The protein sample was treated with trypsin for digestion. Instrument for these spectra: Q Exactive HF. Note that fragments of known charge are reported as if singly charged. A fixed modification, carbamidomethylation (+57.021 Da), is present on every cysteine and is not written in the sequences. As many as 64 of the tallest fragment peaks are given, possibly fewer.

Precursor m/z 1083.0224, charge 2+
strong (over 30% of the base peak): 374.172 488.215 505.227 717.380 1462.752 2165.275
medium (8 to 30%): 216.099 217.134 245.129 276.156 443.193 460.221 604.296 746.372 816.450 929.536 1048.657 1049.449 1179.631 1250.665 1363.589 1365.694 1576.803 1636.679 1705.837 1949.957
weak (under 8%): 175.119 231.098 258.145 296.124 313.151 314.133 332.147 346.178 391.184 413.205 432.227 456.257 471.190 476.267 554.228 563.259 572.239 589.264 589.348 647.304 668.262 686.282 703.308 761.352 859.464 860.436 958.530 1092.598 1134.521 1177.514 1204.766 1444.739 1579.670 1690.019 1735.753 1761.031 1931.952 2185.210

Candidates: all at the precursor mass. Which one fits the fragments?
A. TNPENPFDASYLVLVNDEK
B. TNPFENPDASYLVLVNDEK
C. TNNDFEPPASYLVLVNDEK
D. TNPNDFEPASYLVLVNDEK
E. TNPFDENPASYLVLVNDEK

Option B. Looking at matched b and y ions, we get 14 for A, 20 for B, 12 for C, 13 for D and 15 for E.

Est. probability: 99%
Peaks accounted for: y2 276.16, y3 391.18, y4 505.23, y5 604.30, y6 717.38, y7 816.45, y8 929.54, y9 1092.60, y10 1179.63, y11 1250.67, y12 1365.69, y13 1462.75, y14 1576.80, y15 1705.84, y17 1949.96, b2 216.10, b3 313.15, b4 460.22, b5 589.26, b6 703.31, y2-H2O 258.15, y13-H2O 1444.74, y17-H2O 1931.95, b3-NH3 296.12, b4-NH3 443.19, b5-NH3 572.24, b6-NH3 686.28, a4 432.23, internal-PF-CO 217.13, internal-PF 245.13, internal-PFE 374.17, internal-NPFE 488.22, internal-PDASYL 647.30